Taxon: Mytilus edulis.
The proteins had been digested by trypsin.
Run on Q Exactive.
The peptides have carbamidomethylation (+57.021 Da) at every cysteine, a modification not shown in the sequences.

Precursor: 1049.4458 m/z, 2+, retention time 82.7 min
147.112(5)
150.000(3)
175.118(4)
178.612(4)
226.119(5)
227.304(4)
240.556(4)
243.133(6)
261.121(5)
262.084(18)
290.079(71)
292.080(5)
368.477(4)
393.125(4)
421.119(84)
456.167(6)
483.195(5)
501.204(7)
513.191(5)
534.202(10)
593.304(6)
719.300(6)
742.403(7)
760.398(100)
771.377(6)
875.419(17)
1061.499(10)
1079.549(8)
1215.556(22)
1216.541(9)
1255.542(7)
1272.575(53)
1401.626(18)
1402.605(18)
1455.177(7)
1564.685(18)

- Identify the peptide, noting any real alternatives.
    CEMLYEGPQDDPCATAIK (prob. 0.99)

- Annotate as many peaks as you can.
  147.112	y1
226.119	int(PQ)
262.084	a2
290.079	b2
393.125	a3
421.119	b3
456.167	int(PQDD)
534.202	b4
760.398	y7
875.419	y8
1215.556	y11
1272.575	y12
1401.626	y13
1564.685	y14

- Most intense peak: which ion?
  m/z 760.398 corresponds to y7, i.e. the last 7 residues (PCATAIK), charge 1+.